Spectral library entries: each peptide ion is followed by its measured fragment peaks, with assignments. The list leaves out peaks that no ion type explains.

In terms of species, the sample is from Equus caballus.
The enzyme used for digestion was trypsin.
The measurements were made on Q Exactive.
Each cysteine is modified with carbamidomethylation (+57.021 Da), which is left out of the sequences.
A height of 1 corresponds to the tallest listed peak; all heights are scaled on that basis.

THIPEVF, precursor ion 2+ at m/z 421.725
102.056(0.049) [E immonium]
110.072(0.105) [H immonium]
120.081(1.000) [F immonium]
166.087(0.422) [y1]
211.120(0.017) [a2]
211.145(0.017) [int. IP]
221.104(0.015) [b2-H2O]
223.156(0.020) [int. HI-CO]
227.103(0.052) [int. PE]
239.114(0.500) [b2]
251.151(0.014) [int. HI]
265.155(0.019) [y2]
326.171(0.030) [int. PEV]
334.188(0.025) [b3-H2O]
340.187(0.033) [int. IPE]
352.199(0.487) [b3]
578.294(0.056) [b5]
Match probability: 85%

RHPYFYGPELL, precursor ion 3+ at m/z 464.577
102.055(0.086) [E immonium]
110.072(0.224) [H immonium]
114.092(0.087) [y1-H2O]
120.081(0.920) [F immonium]
127.087(0.482) [int. GP-CO]
132.102(1.000) [y1]
136.076(0.926) [Y immonium]
155.082(0.551) [int. GP]
199.108(0.287) [int. PE-CO]
227.103(0.632) [int. PE]
245.186(0.232) [y2]
261.123(0.100) [int. PY]
266.173(0.049) [a2]
277.142(0.155) [b2-NH3]
277.646(0.221) [b4 2+]
284.125(0.241) [int. GPE]
294.168(0.427) [b2]
351.180(0.241) [b5 2+]
408.193(0.052) [int. PYF]
432.711(0.115) [b6 2+]
461.223(0.498) [b7 2+]
526.289(0.127) [a4]
554.285(0.420) [b4]
673.358(0.291) [y6-H2O]
701.353(0.568) [b5]
836.421(0.309) [a6]
864.417(0.207) [b6]
893.444(0.215) [a7]
921.438(0.802) [b7]
1119.541(0.181) [a9]
1147.535(0.168) [b9]
Match probability: 99%

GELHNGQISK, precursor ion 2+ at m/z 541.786
110.072(1.000) [H immonium]
129.103(0.880) [y1-H2O]
130.087(0.579) [y1-NH3]
147.113(0.497) [y1]
159.077(0.274) [a2]
187.072(0.225) [b2]
234.145(0.646) [y2]
392.210(0.324) [y7 2+]
437.188(0.172) [int. HNGQ]
646.353(0.225) [y6]
736.337(0.261) [b7]
783.409(0.224) [y7]
Match probability: 99%